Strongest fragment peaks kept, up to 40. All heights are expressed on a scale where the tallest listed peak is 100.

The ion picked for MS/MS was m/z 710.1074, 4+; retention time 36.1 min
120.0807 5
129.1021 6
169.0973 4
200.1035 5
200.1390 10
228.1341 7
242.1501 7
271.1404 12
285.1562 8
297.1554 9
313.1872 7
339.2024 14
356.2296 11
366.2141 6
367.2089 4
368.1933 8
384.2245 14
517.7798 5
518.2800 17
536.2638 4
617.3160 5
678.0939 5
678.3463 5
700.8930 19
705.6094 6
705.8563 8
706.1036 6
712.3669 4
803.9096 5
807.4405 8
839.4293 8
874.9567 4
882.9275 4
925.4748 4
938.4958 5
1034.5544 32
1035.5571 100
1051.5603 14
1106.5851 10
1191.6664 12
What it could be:
* ERPELSFETAASTEALAERMRGMVR, 0.90
Modified residues: none; Chemical formula: C118H197N37O40S2; Calculated mass: 2836.3960 Da; Error: +1.6 ppm; Explained intensity: 22%; Backbone bonds with an ion: 6 of 24; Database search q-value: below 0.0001; Order not fixed by the main ion series: E1-S6, F7-E8, S12-A17, E18-R25
Fragment assignments:
imm F 120.08
y8 2+ 517.78
b9-H2O 2+ 536.26
y17 3+ 617.32
precursor-H2O 4+ 705.61
precursor-NH3 4+ 705.86
precursor-NH3 4+ M+1 706.10
b6 712.37
y14 2+ 803.91
y15 2+ 839.43
y16 2+ 874.96
y17 2+ 925.47
y8 1034.55

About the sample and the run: The sample was obtained from Akkermansia muciniphila ATCC BAA-835. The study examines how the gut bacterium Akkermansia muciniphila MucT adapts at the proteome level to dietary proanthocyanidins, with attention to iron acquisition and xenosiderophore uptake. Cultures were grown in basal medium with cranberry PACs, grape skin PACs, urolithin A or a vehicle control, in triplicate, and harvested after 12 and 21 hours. Sample conditions: strain: MucT (ATCC BAA-835); material: cells; medium: basal medium; treatment: vehicle control; time: 12 h. enzyme=trypsin. For these measurements the instrument was Orbitrap Exploris 480 and fragmentation was done by HCD.